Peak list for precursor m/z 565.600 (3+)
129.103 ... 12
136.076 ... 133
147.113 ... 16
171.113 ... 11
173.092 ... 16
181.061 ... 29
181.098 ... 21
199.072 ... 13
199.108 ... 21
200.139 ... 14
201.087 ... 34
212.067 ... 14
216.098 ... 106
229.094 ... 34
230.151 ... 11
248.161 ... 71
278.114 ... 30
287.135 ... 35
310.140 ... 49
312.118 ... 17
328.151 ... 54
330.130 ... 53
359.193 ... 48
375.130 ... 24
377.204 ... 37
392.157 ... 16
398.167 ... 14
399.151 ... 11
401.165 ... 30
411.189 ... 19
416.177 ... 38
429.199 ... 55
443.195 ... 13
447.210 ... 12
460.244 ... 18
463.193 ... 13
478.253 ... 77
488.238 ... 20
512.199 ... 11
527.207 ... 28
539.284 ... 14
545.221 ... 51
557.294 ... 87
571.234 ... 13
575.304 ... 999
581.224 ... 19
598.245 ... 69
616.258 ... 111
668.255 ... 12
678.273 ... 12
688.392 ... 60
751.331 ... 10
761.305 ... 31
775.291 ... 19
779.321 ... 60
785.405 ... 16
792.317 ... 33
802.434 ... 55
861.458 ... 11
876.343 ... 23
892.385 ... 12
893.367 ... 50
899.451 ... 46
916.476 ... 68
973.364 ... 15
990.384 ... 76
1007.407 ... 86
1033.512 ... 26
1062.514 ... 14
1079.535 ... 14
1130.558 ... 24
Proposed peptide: SQAEEAYNNIPTETK
Confidence: confident, 99%
Could also be: -
Formula: C71H111N19O29
Calculated monoisotopic mass: 1693.7795 Da
Intensity explained: 89%
Backbone bonds with an ion: 13 of 14
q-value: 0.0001
Residues the ladder does not order: S1-Q2
Marked peaks: y1-18 at 129.103, imm. Y at 136.076, y1 at 147.113, internal-PT-28 at 171.113, internal-AE-28 at 173.092, internal-PT-18 at 181.098, b2-17 at 199.072, internal-PT at 199.108, internal-AE at 201.087, b2 at 216.098, internal-NN at 229.094, y2-18 at 230.151, y2 at 248.161, internal-YN at 278.114, b3 at 287.135, internal-PTE-18 at 310.140, internal-AEE-18 at 312.118, internal-PTE at 328.151, internal-AEE at 330.130, y3-18 at 359.193, y3 at 377.204, internal-YNN at 392.157, b4-18 at 398.167, b4-17 at 399.151, internal-AEEA at 401.165, b4 at 416.177, internal-PTET at 429.199, y4-18 at 460.244, internal-AYNN at 463.193, y4 at 478.253, b5-18 at 527.207, b5 at 545.221, y5-18 at 557.294, y5 at 575.304, b6-18 at 598.245, b6 at 616.258, y6 at 688.392, a7 at 751.331, b7-18 at 761.305, b7 at 779.321, y7-17 at 785.405, y7 at 802.434, b8-17 at 876.343, b8 at 893.367, y8-17 at 899.451, y8 at 916.476, b9-17 at 990.384, b9 at 1007.407, y9-17 at 1062.514, y9 at 1079.535

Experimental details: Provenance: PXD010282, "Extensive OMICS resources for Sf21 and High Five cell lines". The study's record names Spodoptera frugiperda and Trichoplusia ni. Conditions of this sample: strain: High Five; material: cells; extract: tryptic peptides, high pH reversed-phase prefractionated; method: MaxQuant Andromeda peak list, HCD FTMS. The proteins underwent trypsin digestion. The software merged each recognised isotope cluster into one peak at charge 1.